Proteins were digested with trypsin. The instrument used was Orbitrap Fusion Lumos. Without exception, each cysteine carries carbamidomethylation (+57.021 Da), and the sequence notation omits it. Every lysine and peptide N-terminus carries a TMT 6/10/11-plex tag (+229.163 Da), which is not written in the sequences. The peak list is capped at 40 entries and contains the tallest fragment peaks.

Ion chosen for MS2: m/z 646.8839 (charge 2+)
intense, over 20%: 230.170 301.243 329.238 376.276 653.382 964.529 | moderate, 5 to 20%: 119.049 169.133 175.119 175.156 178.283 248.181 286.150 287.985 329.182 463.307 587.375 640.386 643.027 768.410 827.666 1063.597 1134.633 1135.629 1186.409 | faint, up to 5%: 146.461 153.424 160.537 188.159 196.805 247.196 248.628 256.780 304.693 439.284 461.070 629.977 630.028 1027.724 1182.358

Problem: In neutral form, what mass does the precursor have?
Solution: With 1.00728 as the proton mass, (m/z − 1.00728) × 2 = 1291.753 Da.

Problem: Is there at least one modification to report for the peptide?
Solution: The answer is yes: oxidation to kynurenine on W5.

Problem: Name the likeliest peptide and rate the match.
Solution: VPVDW(+3.99)SK - 90%

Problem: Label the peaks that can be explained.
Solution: {"376.276": "y1", "463.307": "y2", "653.382": "y3", "768.410": "y4", "964.529": "y6", "329.238": "b1", "640.386": "b4", "301.243": "a1", "230.170": "tag ion"}